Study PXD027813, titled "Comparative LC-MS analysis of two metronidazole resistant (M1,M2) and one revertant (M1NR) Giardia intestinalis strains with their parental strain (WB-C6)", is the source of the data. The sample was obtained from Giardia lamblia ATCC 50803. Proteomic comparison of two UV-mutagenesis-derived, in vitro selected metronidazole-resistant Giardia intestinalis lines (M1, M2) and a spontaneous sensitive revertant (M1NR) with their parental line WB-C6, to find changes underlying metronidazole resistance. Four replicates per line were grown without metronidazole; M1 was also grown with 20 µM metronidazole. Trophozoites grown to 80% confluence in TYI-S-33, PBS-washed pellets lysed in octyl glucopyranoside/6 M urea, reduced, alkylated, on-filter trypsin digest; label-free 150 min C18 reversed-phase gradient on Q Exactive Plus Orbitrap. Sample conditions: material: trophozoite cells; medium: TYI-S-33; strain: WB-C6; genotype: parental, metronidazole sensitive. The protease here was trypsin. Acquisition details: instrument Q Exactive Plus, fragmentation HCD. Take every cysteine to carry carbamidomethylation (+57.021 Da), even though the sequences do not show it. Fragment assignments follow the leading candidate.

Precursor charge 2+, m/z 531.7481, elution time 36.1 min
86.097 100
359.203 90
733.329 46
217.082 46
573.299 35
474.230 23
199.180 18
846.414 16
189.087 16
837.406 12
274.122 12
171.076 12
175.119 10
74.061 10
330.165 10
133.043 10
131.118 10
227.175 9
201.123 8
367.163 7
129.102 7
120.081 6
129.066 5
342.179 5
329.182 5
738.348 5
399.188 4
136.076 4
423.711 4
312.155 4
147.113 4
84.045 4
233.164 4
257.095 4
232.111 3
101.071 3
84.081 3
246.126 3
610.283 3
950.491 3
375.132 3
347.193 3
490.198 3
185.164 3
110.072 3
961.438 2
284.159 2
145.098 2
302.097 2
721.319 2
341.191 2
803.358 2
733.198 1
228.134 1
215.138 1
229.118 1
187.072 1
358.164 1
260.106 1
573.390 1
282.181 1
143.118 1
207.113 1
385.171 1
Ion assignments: 74.061 a1 | 86.097 immonium L/I | 133.043 immonium C(cam) | 175.119 y1 | 189.087 a2 | 201.123 DL-CO internal | 217.082 b2 | 229.118 DL internal | 232.111 CV-CO internal | 246.126 LC-CO internal | 260.106 CV internal | 274.122 LC internal | 312.155 b3-H2O | 330.165 b3 | 341.191 y3-H2O | 342.179 y3-NH3 | 358.164 y6-H2O^2 | 359.203 y3 | 375.132 CVD internal | 399.188 VDPS internal | 423.711 y7^2 | 474.230 y4 | 490.198 b4 | 573.299 y5 | 733.329 y6 | 846.414 y7 | 961.438 y8
Putative IDs:
* TDLCVDPSR, almost certain
Mods: only the fixed ones
Mass error: +0.5 ppm
Bonds covered: 7 of 8
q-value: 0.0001
Precursor neutral mass: 1061.482 Da